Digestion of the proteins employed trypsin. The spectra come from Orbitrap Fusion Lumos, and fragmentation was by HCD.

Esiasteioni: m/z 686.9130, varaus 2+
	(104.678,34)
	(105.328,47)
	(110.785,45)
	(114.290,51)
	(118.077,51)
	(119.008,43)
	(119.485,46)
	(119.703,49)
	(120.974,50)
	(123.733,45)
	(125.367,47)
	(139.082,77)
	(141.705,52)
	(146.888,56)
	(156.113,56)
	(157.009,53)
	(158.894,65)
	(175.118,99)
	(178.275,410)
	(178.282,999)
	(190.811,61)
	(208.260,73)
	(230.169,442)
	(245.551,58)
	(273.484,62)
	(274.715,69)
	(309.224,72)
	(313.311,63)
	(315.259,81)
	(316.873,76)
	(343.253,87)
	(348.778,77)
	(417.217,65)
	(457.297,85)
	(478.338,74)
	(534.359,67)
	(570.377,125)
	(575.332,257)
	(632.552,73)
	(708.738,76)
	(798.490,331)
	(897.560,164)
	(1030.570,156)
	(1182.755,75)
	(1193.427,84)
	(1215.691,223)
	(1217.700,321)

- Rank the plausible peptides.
  1. [TMT6plex]-INIIDVLGMR (confidence 99%)

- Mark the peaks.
  y1 = 175.12; tag ion = 230.17; a1 = 315.26; b1 = 343.25; b2 = 457.30; b3 = 570.38; y5 = 575.33; b5 = 798.49; b6 = 897.56; y9 = 1030.57